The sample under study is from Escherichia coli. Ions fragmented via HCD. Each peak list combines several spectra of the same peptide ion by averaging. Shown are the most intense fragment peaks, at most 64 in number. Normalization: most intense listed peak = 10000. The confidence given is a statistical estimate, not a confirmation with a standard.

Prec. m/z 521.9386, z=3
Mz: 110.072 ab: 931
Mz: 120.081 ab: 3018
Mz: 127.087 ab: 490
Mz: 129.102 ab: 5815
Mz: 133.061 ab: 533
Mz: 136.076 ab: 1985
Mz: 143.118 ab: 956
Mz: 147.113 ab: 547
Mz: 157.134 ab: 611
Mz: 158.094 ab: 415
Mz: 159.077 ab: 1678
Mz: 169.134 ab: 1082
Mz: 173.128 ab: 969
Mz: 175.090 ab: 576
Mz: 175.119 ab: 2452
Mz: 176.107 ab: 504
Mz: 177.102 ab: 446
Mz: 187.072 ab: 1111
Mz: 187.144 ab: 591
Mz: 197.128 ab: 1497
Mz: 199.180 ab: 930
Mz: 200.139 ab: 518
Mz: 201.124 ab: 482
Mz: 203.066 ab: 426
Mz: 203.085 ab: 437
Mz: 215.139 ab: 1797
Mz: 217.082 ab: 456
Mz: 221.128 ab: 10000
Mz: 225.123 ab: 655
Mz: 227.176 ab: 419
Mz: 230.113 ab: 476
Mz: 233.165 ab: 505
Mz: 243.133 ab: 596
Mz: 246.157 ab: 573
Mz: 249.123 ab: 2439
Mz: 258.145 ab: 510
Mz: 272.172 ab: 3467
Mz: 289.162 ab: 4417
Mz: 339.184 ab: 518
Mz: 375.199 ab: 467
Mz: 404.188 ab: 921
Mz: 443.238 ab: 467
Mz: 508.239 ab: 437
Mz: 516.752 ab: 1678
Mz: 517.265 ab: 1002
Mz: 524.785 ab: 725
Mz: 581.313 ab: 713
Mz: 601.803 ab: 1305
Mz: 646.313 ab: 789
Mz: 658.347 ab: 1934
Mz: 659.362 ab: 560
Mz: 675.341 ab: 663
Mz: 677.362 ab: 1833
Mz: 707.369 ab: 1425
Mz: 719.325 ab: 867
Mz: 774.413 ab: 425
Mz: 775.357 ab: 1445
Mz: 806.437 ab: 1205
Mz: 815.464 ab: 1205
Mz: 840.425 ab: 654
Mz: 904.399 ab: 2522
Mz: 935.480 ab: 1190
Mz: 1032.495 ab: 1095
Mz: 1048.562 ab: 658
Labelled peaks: 175.119 -> y1 +R | 289.162 -> y2 +N | 404.188 -> y3 +N(deam) | 646.313 -> y5 +EI | 775.357 -> y6 +E | 904.399 -> y7 +E | 1032.495 -> y8 +K | 516.752 -> y8++ | 601.803 -> y10++ +GI | 658.347 -> y11++ +I | 249.123 -> b2 +TF | 158.094 -> y1-NH3 | 508.239 -> y8-NH3++ | 221.128 -> a2 | 215.139 -> internal-EI-CO | 225.123 -> internal-EI-H2O | 243.133 -> internal-EI | 258.145 -> internal-KE | 120.081 -> imm. F
Shortlist:
* TFIGIKEEEIN(deam)NR, 0.95
Mods: deamidation on N11; Molecular formula: C68H110N18O24; Share of listed intensity explained: 47%; Bond coverage: 9 of 12; Species: Escherichia coli; Order not shown by the fragments: T1-F2, G4-I5, E9-I10